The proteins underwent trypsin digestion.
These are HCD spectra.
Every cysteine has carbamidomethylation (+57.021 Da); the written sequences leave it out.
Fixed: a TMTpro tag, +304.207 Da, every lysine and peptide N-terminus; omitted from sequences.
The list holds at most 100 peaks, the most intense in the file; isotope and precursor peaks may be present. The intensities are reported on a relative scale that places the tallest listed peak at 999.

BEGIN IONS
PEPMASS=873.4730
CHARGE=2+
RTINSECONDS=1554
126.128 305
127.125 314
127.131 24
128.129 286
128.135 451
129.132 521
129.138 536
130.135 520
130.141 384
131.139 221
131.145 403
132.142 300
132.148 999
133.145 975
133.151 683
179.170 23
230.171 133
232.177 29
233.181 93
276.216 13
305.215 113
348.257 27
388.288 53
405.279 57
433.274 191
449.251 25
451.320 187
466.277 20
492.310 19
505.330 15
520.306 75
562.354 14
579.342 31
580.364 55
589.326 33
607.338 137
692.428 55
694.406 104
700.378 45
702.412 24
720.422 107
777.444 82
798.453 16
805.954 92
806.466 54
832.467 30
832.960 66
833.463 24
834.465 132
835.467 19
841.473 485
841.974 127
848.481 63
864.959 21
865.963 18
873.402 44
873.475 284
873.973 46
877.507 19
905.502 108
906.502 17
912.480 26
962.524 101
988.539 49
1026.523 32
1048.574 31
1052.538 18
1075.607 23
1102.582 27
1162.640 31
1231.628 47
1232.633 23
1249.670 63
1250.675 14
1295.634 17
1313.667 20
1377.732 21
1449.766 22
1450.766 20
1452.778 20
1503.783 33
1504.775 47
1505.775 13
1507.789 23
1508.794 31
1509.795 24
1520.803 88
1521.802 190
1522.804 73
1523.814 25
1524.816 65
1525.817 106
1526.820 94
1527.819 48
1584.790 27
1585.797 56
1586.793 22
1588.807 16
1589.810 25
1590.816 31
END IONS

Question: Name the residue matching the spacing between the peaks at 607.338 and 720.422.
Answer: Observed 113.084, residue mass 113.084, matched to leucine or isoleucine (L/I).

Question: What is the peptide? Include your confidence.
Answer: QSSINAM(ox)NEK (almost certain, 99%)

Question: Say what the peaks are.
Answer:
- y1, 451.320
- y2, 580.364
- y3, 694.406
- y5, 912.480
- y6, 1026.523
- y9, 1313.667
- b1, 433.274
- b2, 520.306
- b3, 607.338
- b4, 720.422
- b5, 834.465
- b6, 905.502
- b7, 1052.538
- b9, 1295.634
- y2-18, 562.354
- y4-64, 777.444
- y5-64, 848.481
- y6-64, 962.524
- y7-64, 1075.607
- y8-64, 1162.640
- y9-64, 1249.670
- b3-18, 589.326
- b4-18, 702.412
- b7-64, 988.539
- b8-64, 1102.582
- b9-64, 1231.628
- a1, 405.279
- a2, 492.310
- a3, 579.342
- a4, 692.428
- a5, 806.466
- a6, 877.507
- precursor-64^2, 841.473
- precursor-17^2, 864.959
- precursor^2, 873.475
- whole tag, 305.215
- tag reporter, 126.128
- tag reporter, 127.125
- tag reporter, 127.131
- tag reporter, 128.129
- tag reporter, 128.135
- tag reporter, 129.132
- tag reporter, 129.138
- tag reporter, 130.135
- tag reporter, 130.141
- tag reporter, 131.139
- tag reporter, 131.145
- tag reporter, 132.142
- tag reporter, 132.148
- tag reporter, 133.145
- tag reporter, 133.151
- b5 isotope, 835.467
- precursor-64^2 isotope, 841.974
- precursor^2 isotope, 873.973
- b6 isotope, 906.502
- b9-64 isotope, 1232.633
- y9-64 isotope, 1250.675

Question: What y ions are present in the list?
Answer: y1, y2, y3, y5, y6 and y9.

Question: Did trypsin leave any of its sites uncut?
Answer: Missed cleavages: none.